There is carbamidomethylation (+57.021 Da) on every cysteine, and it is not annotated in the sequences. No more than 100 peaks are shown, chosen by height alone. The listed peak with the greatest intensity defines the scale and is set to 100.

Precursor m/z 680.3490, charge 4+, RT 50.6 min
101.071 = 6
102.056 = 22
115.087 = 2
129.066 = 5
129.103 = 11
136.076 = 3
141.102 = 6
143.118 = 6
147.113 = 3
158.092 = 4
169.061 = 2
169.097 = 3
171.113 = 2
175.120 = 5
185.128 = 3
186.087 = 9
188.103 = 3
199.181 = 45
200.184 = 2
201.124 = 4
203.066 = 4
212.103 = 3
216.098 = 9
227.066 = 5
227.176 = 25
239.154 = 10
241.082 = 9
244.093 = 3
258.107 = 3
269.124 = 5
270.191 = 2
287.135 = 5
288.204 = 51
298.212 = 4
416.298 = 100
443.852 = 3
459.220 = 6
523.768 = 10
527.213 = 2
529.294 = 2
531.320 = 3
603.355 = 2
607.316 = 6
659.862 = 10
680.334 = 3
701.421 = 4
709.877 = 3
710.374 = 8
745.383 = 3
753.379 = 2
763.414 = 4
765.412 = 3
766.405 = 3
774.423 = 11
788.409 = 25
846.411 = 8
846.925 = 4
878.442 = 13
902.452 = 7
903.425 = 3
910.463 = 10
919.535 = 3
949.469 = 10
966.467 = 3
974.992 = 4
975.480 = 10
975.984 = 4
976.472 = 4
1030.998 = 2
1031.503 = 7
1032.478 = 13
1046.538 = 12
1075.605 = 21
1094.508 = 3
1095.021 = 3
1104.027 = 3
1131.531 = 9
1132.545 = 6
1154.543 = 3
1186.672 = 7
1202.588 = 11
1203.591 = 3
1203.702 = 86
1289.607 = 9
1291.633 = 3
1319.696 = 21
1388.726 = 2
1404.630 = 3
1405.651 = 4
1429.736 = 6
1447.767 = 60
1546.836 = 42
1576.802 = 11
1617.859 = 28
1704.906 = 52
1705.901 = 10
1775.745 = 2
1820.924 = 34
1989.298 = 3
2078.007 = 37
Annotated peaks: immonium Q = 101.071; immonium E = 102.056; y1-H2O = 129.103; int(AV-CO) = 143.118; y1 = 147.113; int(AN-CO) = 158.092; int(AV) = 171.113; int(LA) = 185.128; int(AN) = 186.087; int(NT-CO) = 188.103; a2 = 199.181; a2 iso1 = 200.184; int(DS) = 203.066; int(NT) = 216.098; b2 = 227.176; int(DQ) = 244.093; int(QE) = 258.107; int(ANT-H2O) = 269.124; int(LR) = 270.191; int(ANT) = 287.135; b3 = 298.212; y3 = 416.298; y4 = 531.320; y16³⁺ = 607.316; y11²⁺ = 659.862; y6 = 701.421; b7-NH3 = 753.379; y13-NH3²⁺ = 765.412; y16²⁺ = 910.463; y8 = 919.535; y17-NH3²⁺ = 966.467; y17²⁺ = 974.992; y18-NH3²⁺ = 1030.998; b11-H2O = 1154.543; y10-NH3 = 1186.672; y21-NH3²⁺ = 1202.588; y10 = 1203.702; y12-H2O = 1429.736; y12 = 1447.767; y13 = 1546.836; y14 = 1617.859; y15 = 1704.906; y15 iso1 = 1705.901; y18 = 2078.007
Proposed sequence: ILANTQEEDSAVEDQRAFVADLRK
Confidence in the match: 99%
Not ruled out: -
Mods: none; Mass error: +1.8 ppm; Cleavages seen: 16 of 23; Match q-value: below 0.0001; Order not shown by the fragments: N4-Q6, Q15-R16, A17-F18, V19-A20, L22-R23

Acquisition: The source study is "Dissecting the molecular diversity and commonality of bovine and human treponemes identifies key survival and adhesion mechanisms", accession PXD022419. Sample conditions: material: cell pellet. Digestion: trypsin. Mass spectrometer: Q Exactive.